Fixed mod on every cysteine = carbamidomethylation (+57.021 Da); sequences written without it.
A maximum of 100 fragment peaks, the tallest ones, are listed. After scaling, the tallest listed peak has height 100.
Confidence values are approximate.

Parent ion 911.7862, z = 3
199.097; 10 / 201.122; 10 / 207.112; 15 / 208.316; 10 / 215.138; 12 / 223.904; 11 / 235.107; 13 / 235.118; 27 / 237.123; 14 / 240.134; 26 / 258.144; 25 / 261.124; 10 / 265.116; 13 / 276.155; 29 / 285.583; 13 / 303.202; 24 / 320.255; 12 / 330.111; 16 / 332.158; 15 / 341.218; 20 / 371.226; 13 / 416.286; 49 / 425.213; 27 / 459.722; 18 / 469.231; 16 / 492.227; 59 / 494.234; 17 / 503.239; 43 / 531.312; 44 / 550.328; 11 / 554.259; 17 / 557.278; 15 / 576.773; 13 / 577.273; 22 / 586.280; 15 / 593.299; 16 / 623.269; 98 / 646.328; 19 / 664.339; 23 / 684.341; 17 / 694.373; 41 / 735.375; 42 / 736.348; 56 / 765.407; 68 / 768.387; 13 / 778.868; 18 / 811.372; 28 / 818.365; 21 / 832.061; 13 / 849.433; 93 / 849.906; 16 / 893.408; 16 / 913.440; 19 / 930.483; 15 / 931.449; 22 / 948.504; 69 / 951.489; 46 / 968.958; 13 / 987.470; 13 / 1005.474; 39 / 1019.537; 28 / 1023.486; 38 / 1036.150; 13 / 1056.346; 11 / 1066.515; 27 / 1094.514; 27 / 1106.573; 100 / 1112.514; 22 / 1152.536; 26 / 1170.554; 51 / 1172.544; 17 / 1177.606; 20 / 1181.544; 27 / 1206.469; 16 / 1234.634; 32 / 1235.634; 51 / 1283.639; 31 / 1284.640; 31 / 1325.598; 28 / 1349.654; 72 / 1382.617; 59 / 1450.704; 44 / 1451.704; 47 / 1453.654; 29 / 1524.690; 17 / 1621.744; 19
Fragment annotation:
  276.155 y(2)+
  492.227 y(4)+
  623.269 y(5)+
  736.348 y(6)+
  948.504 y(8)+
  1019.537 y(9)+
  1106.573 y(10)+
  1177.606 y(11)+
  1234.634 y(12)+
  1349.654 y(13)+
  1450.704 y(14)+
  235.118 b(2)+
  593.299 b(6)+
  664.339 b(7)+
  735.375 b(8)+
  425.213 b(9)++
  1023.486 b(11)+
  1170.554 b(12)+
  1283.639 b(13)+
  778.868 b(16)++
  893.408 b(19)++
  258.144 y(2)-H2O+
  930.483 y(8)-H2O+
  646.328 b(7)-H2O+
  459.722 b(10)-H2O++
  1005.474 b(11)-H2O+
  503.239 b(11)-H2O++
  1152.536 b(12)-H2O+
  576.773 b(12)-H2O++
  577.273 b(12)-NH3++
  201.122 internal TV
  207.112 internal SF-CO
  215.138 internal LT
  235.107 internal SF
  371.226 internal SAVL
  1284.640 b(13)+ M+1
  1451.704 y(14)+ M+1
Call: PHGTVTAANSSFLTDGASAVLIMSEEK
Match confidence: 99%
Formula: C117H189N31O42S; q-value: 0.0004; Protein match: Trifunctional enzyme subunit beta, mitochondrial (HADHB, A0A671VLM2); Location: 308-334; Measured neutral mass: 2732.337 Da; Stretches of unproven order: P1-H2, G3-T6, V20-L21, S24-E25, E26-K27

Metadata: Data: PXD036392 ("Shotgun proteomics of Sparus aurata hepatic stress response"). The sample originates from Sparus aurata. Sample conditions: material: liver; trial: overcrowding; time: 54 days. The protein sample was treated with trypsin for digestion. Spectra from Q Exactive.